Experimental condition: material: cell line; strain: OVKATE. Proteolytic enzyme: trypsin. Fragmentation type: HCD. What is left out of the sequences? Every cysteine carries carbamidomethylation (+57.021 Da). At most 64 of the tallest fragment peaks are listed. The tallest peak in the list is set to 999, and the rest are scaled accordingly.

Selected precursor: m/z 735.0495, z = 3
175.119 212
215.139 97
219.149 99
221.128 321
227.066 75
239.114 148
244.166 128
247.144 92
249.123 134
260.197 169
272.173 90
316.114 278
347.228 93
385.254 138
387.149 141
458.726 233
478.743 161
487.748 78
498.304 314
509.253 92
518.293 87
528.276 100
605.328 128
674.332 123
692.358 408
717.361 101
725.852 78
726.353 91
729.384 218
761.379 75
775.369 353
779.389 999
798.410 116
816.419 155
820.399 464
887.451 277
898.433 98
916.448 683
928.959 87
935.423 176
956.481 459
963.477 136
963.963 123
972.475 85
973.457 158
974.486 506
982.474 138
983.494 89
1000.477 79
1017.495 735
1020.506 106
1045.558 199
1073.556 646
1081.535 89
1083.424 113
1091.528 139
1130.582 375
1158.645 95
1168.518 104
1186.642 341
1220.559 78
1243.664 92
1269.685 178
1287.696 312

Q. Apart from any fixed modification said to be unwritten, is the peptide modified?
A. None.

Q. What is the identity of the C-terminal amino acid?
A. Lysine, i.e. K.

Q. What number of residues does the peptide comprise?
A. 22 amino acid residues.

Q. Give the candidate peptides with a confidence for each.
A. RLIDSSGSASVLTHSSSGNSLK [confident]

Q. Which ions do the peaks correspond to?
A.
m/z 260.197: y2
m/z 347.228: y3
m/z 518.293: y5
m/z 605.328: y6
m/z 692.358: y7
m/z 779.389: y8
m/z 916.448: y9
m/z 458.726: y9++
m/z 1017.495: y10
m/z 509.253: y10++
m/z 1130.582: y11
m/z 498.304: b4
m/z 729.384: b7
m/z 816.419: b8
m/z 887.451: b9
m/z 974.486: b10
m/z 487.748: b10++
m/z 1073.556: b11
m/z 1186.642: b12
m/z 1287.696: b13
m/z 928.959: b19++
m/z 972.475: b20++
m/z 761.379: y8-H2O
m/z 898.433: y9-H2O
m/z 1000.477: y10-NH3
m/z 798.410: b8-H2O
m/z 956.481: b10-H2O
m/z 478.743: b10-H2O++
m/z 528.276: b11-H2O++
m/z 1269.685: b13-H2O
m/z 963.477: b20-H2O++
m/z 963.963: b20-NH3++
m/z 1020.506: b21-NH3++
m/z 1045.558: a11
m/z 1158.645: a12
m/z 215.139: int LT
m/z 239.114: int TH

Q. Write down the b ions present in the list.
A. b4, b7, b8, b9, b10, b11, b12, b13, b19 and b20.

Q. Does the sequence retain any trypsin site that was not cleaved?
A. 1 left uncut: after R1.

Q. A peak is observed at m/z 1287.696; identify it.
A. m/z: 1287.696 | Ion: b13 | Description: the first 13 residues (RLIDSSGSASVLT), charge 1+